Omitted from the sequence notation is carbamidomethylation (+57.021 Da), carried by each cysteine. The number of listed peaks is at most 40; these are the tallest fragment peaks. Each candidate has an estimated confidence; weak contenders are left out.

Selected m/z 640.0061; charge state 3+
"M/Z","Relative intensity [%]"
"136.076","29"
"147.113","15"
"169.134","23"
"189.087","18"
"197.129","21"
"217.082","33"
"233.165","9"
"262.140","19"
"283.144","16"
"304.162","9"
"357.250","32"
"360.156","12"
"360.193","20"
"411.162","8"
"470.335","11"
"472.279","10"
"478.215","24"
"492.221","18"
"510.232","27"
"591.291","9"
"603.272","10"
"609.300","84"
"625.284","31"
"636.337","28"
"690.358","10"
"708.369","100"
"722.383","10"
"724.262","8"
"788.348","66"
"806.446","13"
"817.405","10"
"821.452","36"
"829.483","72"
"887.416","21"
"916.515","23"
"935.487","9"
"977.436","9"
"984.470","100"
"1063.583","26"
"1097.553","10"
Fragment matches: {"y8+": 984.470, "b7+": 708.369, "b6+": 609.300, "y6+": 788.348, "b8+": 821.452, "y5+": 625.284, "imm Y": 136.076, "b5+": 510.232, "y4+": 478.215, "internal-PV-CO": 169.134, "y7+": 887.416, "internal-PV": 197.129, "internal-PVY": 360.193, "y2+": 262.140, "y3++": 189.087, "b5-H2O+": 492.221, "y1+": 147.113, "y9+": 1097.553, "b7-H2O+": 690.358, "b6-H2O+": 591.291, "b4+": 411.162}
Proposed sequence: AHDSVVVLLPVYFTDDK
P(correct): 0.99
Close rivals: none found
Elemental formula: C89H136N20O27 | Mass error: +4.2 ppm | Share of listed intensity explained: 66% | Backbone bonds with an ion: 13 of 16 | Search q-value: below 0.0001 | Observed mass: 1916.996 Da | Stretches of unproven order: A1-S4
Looks chimeric with: SEFSPFDLPLK, 2+, precursor 640.34. Ions: b2+ 217.082, y3+ 357.250, y4+ 470.335, y7+ 829.483, y8+ 916.515, y9+ 1063.583

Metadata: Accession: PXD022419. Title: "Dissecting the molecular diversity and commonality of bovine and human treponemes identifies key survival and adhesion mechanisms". Conditions of this sample: organism: Treponema phagedenis; material: cell pellet. Peptides were generated by digestion with trypsin. MS used: Q Exactive.